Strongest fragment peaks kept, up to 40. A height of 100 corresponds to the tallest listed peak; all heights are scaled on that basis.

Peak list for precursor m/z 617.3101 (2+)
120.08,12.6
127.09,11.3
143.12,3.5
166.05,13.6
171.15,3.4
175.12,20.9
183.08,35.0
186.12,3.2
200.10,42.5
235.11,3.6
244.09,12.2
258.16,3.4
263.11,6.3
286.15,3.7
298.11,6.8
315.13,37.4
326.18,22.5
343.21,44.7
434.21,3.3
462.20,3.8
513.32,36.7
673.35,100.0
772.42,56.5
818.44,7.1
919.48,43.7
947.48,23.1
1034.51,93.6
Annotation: y1 at 175.12 | y3 at 343.21 | y5 at 513.32 | y6 at 673.35 | y7 at 772.42 | y8 at 919.48 | y9 at 1034.51 | b2 at 200.10 | b3 at 315.13 | b4 at 462.20 | y3-NH3 at 326.18 | b2-NH3 at 183.08 | b3-NH3 at 298.11 | a4 at 434.21 | int DF-CO at 235.11 | int QD at 244.09 | int DF at 263.11 | imm(F) at 120.08
Call: AQDFVC(cam)GLPAR
How sure: 99%
Molecular formula: C53H84N16O16S; Calculated mass: 1232.5972 Da; Measured neutral mass: 1232.606 Da

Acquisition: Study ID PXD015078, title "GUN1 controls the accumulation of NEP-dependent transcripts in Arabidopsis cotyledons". The material is from Arabidopsis thaliana. Conditions of this sample: strain: Col-0; genotype: wild type; material: seedlings (cotyledons); treatment: lincomycin; time: 6 days after sowing; extract: soluble protein fraction. The peptides result from digestion with trypsin. Tandem mass spectra were obtained on Q Exactive.